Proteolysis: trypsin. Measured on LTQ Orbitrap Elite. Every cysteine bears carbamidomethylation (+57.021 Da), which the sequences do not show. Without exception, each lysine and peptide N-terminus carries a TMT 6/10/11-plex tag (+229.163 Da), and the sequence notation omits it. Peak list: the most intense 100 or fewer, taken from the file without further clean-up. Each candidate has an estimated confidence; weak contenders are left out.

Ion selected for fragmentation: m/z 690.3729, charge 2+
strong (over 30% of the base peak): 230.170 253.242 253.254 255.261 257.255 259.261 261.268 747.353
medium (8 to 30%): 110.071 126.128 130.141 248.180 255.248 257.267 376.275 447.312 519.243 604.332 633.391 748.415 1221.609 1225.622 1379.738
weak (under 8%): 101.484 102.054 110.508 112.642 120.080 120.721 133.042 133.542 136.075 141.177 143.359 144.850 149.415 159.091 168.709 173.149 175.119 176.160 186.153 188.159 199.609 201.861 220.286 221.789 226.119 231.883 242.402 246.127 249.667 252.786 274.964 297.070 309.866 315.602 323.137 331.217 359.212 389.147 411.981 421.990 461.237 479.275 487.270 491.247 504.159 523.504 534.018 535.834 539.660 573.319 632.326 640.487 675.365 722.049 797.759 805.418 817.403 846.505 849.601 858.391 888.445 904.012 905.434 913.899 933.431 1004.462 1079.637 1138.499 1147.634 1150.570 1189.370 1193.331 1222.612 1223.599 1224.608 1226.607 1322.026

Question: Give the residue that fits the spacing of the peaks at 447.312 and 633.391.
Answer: Measured gap 186.079 versus residue mass 186.079: a match to tryptophan (W).

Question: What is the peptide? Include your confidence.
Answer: ECIDWAK
Posterior probability: 99%
Could also be: none close

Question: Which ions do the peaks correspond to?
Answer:
mz,ion
376.275,y1
447.312,y2
633.391,y3
748.415,y4
359.212,b1
519.243,b2
632.326,b3
747.353,b4
933.431,b5
1004.462,b6
331.217,a1
491.247,a2
604.332,a3
905.434,a5
1379.738,parent
102.054,imm(E)
133.042,imm(C(cam))
159.091,imm(W)
230.170,intact tag
126.128,tag reporter
130.141,tag reporter

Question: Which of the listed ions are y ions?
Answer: y1, y2, y3 and y4.

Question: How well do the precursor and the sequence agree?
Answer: From the calculated m/z, 690.3733, an error of -0.6 ppm follows.

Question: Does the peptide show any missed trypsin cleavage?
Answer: Missed cleavages: none.